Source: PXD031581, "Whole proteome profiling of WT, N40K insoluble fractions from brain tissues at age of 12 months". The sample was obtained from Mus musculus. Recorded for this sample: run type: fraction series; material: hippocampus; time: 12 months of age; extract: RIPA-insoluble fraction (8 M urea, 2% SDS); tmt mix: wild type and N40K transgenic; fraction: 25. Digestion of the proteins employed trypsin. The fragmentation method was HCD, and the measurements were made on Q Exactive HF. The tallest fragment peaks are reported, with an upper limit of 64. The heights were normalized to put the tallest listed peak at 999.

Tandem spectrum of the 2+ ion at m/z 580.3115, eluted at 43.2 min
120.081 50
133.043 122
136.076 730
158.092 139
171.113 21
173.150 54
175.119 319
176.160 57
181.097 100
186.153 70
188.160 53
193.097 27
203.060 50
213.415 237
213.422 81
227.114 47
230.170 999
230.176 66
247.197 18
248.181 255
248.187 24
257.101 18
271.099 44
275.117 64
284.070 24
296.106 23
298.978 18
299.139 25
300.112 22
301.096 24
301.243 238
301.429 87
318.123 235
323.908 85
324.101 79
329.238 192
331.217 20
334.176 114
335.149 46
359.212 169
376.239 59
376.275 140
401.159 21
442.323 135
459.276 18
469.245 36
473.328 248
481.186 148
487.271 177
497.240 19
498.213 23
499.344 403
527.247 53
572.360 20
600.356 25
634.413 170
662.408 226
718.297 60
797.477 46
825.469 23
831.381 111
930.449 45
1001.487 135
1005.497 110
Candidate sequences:
- (tmt)-VLGYYC(cam)R (99%)
Modifications: a TMT 6/10/11-plex tag on the N-terminus and carbamidomethylation on C6; Formula: C50[13C]4H83N12[15N]O13S; Calculated monoisotopic mass: 1158.6059 Da; Error: +2.2 ppm; Cleavages seen: 6 of 6; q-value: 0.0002; Organism: Mus musculus; Order not shown by the fragments: none
Identified fragments:
133.043,immonium C(cam)
136.076,immonium Y
158.092,y1-NH3
171.113,internal LG
175.119,y1
230.170,intact tag
296.106,internal YC(cam)-CO
301.243,a1
318.123,y2-NH3
324.101,internal YC(cam)
329.238,b1
334.176,internal LGY
335.149,y2
442.323,b2
481.186,y3-NH3
497.240,internal LGYY
498.213,y3
499.344,b3
634.413,a4
662.408,b4
718.297,y5
797.477,a5
825.469,b5
831.381,y6